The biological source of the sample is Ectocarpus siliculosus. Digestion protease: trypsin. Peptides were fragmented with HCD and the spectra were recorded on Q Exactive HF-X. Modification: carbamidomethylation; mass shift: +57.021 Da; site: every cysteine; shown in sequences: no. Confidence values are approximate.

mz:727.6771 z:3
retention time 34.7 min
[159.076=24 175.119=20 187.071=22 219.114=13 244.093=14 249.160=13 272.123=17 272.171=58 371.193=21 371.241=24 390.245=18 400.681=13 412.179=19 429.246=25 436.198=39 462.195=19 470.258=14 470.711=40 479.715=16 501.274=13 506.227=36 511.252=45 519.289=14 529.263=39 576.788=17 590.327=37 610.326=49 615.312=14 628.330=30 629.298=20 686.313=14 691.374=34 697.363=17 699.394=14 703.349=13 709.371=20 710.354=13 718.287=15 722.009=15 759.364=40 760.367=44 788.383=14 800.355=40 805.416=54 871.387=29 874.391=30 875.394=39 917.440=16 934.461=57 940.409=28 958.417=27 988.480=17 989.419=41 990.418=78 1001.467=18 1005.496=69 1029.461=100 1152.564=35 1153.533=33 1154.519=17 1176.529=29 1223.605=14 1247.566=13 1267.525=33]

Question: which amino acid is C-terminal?
K, lysine.

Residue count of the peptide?
20 residues long.

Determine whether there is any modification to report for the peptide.
No, nothing to report.

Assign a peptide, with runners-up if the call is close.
{"RLDEDGNASAFAENTAESRK": "almost certain, 99%"}

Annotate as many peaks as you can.
1029.461 = b10, 1005.496 = y9, 934.461 = y8, 805.416 = y7, 800.355 = b7, 470.711 = b9-H2O 2+, 436.198 = b8 2+, 590.327 = y5, 506.227 = b10-H2O 2+, 1152.564 = y10, 691.374 = y6, 871.387 = b8, 1176.529 = b11, 940.409 = b9-H2O, 958.417 = b9, 159.076 = int(AS), 462.195 = int(FAEN), 1001.467 = a10, 390.245 = y3, 988.480 = y9-NH3, 576.788 = y10 2+, 479.715 = b9 2+, 917.440 = y8-NH3, 722.009 = prec-NH3 3+, 1223.605 = y11, 788.383 = y7-NH3, 686.313 = b6, 519.289 = y4, 219.114 = int(AF), 400.681 = b7 2+, 1247.566 = b12, 501.274 = y4-H2O
Further peaks fit a co-eluting peptide: GEGGYDDGSEDVPR, charge 2, m/z 726.80; its peaks: 175.119 = y1, 187.071 = b2, 244.093 = b3, 272.171 = y2, 371.241 = y3, 615.312 = y5, 759.364 = y7, 874.391 = y8, 989.419 = y9